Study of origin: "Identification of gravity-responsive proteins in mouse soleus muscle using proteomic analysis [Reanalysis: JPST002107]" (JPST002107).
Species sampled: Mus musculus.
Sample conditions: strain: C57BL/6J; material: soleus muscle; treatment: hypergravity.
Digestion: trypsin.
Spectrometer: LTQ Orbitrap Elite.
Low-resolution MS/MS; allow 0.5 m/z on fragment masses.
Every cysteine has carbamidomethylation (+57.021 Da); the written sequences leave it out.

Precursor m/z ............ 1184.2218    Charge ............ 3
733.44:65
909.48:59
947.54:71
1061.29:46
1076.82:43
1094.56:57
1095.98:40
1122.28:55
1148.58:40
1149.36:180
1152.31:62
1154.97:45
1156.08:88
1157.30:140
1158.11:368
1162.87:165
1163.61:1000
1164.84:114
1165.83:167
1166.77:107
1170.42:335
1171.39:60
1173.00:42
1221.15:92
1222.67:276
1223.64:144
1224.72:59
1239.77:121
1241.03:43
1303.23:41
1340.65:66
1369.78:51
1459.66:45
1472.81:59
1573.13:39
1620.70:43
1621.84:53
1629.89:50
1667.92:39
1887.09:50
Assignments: y10 = 1223.64; b5 = 733.44; b7 +TL = 947.54; b8 +F = 1094.56; b9 +Q = 1222.67; y10 13C = 1224.72
Candidate sequences:
1) [Carbamyl]-FRCPETLFQPSFIGM[Oxidation]ESAGIHETTYNSIMK, 15%
2) [Carbamyl]-FRCPETLFQPSFIGMESAGIHETTYNSIM[Oxidation]K, 10%
3) [Carbamyl]-FRCPETLFQP[Oxidation]SFIGMESAGIHETTYNSIMK, 5%
4) other, 70%
The peaks do not settle the modification site.